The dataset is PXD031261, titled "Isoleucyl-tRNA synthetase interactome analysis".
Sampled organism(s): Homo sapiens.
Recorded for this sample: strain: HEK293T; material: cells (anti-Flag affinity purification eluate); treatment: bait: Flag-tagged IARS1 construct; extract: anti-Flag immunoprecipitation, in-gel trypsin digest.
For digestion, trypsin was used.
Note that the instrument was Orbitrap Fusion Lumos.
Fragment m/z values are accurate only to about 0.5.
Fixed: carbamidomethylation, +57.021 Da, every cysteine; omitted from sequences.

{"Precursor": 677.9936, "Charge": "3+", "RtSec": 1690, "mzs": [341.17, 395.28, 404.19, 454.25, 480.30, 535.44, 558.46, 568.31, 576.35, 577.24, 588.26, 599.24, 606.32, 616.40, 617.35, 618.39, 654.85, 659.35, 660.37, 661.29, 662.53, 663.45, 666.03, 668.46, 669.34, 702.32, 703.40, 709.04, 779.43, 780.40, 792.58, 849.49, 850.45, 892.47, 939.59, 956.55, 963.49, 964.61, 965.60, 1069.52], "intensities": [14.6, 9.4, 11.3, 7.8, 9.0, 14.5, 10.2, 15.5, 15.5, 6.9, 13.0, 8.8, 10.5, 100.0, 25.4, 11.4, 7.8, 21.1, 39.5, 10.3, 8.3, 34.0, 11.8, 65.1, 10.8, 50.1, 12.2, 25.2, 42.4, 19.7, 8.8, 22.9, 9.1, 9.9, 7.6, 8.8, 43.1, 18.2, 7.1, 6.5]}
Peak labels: 702.32 = y(6) | 849.49 = y(7) | 963.49 = y(8) | 660.37 = y(11)(2+) | 709.04 = y(12)(2+) | 616.40 = b(5) | 956.55 = b(8) | 1069.52 = b(9) | 535.44 = b(9)(2+) | 666.03 = b(11)(2+) | 599.24 = b(5)-NH3 | 939.59 = b(8)-NH3 | 588.26 = y(5)-NH3 or a(5) | 617.35 = b(5) iso1 | 703.40 = y(6) iso1 | 850.45 = y(7) iso1 | 964.61 = y(8) iso1
Candidate: M(ox)LQQVPENINFPAEEEK - very likely, 90%
Modified residues: oxidation on M1
Chemical formula: C88H138N22O31S
Calculated monoisotopic mass: 2030.9619 Da
Precursor mass error: -1.4 ppm
Share of listed intensity explained: 53%
Bonds covered: 6 of 16
Source protein: Isoleucine--tRNA ligase, cytoplasmic (IARS1, P41252)
Location: 1-17
Taxon: Homo sapiens
Measured neutral mass: 2030.959 Da